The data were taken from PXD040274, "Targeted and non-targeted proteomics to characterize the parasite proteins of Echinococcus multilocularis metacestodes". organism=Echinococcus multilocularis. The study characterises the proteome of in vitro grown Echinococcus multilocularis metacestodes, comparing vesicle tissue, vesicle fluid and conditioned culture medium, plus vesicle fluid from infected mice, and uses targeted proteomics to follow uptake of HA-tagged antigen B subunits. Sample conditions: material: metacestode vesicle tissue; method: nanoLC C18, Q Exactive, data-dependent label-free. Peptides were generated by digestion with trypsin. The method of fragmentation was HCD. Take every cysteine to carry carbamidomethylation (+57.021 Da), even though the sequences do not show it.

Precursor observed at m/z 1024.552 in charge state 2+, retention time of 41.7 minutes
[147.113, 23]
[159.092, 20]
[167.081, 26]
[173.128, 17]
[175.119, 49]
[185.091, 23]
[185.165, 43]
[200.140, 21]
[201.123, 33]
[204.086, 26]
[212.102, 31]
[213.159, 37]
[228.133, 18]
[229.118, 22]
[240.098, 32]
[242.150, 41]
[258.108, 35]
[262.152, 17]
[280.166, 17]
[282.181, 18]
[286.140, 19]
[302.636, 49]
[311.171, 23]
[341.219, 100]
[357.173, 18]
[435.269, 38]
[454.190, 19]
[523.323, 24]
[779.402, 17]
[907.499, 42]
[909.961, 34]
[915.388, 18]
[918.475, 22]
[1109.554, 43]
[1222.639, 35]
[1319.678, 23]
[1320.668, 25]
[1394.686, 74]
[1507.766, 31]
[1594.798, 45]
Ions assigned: {"173.128": "int LS-CO", "175.119": "y1", "185.165": "a2", "201.123": "int LS", "213.159": "b2", "229.118": "int DL", "242.150": "int IQ", "286.140": "int LGD", "341.219": "b3", "357.173": "int QDI", "435.269": "y3", "523.323": "b5-H2O", "779.402": "y6", "907.499": "y7", "909.961": "y16-NH3++", "918.475": "y16++", "1109.554": "y9", "1222.639": "y10", "1394.686": "y12", "1507.766": "y13", "1594.798": "y14"}
Putative IDs:
1. VIQLSLGDLSDKTQDIFR - high
Modified residues: none | Bonds covered: 11 of 17 | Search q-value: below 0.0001 | Protein match: Small ribosomal subunit protein eS1 (EmuJ_001011600, A0A068YJF4) | Residues: 76-93 | Protein's organism: Echinococcus multilocularis | Observed mass: 2047.089 Da | Order not shown by the fragments: V1-I2, G7-D8, S10-D11, T13-D15, I16-F17